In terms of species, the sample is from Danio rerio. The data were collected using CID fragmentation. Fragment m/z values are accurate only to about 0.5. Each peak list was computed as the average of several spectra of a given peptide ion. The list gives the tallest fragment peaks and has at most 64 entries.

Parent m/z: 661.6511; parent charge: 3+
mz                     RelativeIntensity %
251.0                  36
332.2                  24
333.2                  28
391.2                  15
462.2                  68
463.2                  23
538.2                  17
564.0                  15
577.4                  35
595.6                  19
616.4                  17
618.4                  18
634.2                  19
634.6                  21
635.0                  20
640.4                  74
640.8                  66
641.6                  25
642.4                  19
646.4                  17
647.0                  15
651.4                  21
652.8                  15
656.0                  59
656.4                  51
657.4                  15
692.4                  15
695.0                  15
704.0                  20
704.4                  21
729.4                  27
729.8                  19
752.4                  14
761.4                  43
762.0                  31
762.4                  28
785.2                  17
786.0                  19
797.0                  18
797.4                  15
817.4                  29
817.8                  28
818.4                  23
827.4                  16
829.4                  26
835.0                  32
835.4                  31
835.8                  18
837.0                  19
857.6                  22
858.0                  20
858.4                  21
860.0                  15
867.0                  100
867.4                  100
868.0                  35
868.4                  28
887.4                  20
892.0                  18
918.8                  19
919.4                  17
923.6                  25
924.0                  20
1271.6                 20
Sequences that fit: {"HLVSNNKDM(+15.99)VHDDAPFK": "99%"}
Elemental formula: C85H131N25O28S | Calculated monoisotopic mass: 1981.9316 Da | Bond coverage: 11 of 16 | Stretches of unproven order: S4-K7, M9-V10, P15-F16
Fragment ions: b2 (251.0) | b3-H2O (332.2) | y3 (391.2) | y4 (462.2) | y4 isotope (463.2) | y9^2+ (538.2) | y5 (577.4) | y10^2+ (595.6) | b11^2+ (646.4) | precursor-H2O^3+ (656.0) | y6 (692.4) | b12-H2O^2+ (695.0) | b12^2+ (704.0) | b13-H2O^2+ (752.4) | b13^2+ (761.4) | b14^2+ (797.0) | y14^2+ (817.4) | y7 (829.4) | y15^2+ (867.4) | b16^2+ (918.8) | y16^2+ (923.6)